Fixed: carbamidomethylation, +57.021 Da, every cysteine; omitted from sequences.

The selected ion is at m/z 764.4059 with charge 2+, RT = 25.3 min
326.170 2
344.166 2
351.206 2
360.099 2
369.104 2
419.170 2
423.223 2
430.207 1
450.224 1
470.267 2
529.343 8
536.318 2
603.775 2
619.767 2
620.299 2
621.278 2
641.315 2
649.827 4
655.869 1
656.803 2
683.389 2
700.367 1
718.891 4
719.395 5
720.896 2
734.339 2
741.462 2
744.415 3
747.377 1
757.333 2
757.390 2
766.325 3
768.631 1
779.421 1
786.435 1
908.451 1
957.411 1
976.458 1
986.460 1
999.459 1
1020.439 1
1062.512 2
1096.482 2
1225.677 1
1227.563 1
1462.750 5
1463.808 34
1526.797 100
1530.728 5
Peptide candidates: {"M[Oxidation]AAAGVNRPDLLQR": "60%"}
Precursor neutral mass: 1526.797 Da
Peak identities: [(529.343, "y4"), (999.459, "b10")]

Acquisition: Species of origin: Caulobacter vibrioides NA1000. Sample details: strain: NA1000; material: whole cells. The digest was prepared with trypsin. The data come from timsTOF Pro.